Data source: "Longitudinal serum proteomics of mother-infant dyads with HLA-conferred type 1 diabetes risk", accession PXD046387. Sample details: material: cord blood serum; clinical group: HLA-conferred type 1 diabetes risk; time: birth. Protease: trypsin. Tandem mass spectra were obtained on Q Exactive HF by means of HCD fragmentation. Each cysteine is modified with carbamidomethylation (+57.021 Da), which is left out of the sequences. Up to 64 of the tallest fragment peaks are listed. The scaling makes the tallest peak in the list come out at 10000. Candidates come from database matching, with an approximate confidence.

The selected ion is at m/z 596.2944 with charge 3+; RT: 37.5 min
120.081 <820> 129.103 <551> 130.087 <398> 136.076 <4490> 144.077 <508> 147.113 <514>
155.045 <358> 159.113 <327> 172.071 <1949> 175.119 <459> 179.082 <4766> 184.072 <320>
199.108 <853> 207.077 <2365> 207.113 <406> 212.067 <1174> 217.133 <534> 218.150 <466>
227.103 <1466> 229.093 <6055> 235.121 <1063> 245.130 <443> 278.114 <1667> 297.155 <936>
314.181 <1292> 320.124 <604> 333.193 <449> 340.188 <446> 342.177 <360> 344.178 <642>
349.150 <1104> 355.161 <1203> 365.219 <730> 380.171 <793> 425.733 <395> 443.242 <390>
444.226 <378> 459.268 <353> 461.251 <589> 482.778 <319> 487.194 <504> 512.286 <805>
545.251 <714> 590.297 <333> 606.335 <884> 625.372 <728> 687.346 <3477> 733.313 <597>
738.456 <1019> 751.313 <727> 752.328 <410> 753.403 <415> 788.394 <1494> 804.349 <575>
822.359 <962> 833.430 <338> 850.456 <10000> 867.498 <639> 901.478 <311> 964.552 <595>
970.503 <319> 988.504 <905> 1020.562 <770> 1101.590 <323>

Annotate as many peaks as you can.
[(129.10, "y1-H2O"), (130.09, "y1-NH3"), (136.08, "imm. Y"), (147.11, "y1"), (179.08, "a1"), (207.08, "b1"), (278.11, "b2"), (333.19, "y2"), (344.18, "y5^2"), (349.15, "b3"), (355.16, "int(PEQ)"), (443.24, "y3-H2O"), (444.23, "y3-NH3"), (461.25, "y3"), (590.30, "y4"), (687.35, "y5"), (788.39, "y6"), (901.48, "y7"), (970.50, "y8-H2O"), (988.50, "y8"), (1101.59, "y9")]

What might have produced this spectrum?
1) (carb)-YAASSYLSLTPEQWK - 90%

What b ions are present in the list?
b1, b2 and b3.

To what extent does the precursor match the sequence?
Theoretical m/z = 596.2931, thus error = +2.2 ppm.

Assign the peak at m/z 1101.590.
The ion at m/z 1101.590 is y9, corresponding to the last 9 residues (LSLTPEQWK), charge 1+.

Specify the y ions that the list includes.
y1, y2, y3, y4, y5, y6, y7, y8 and y9.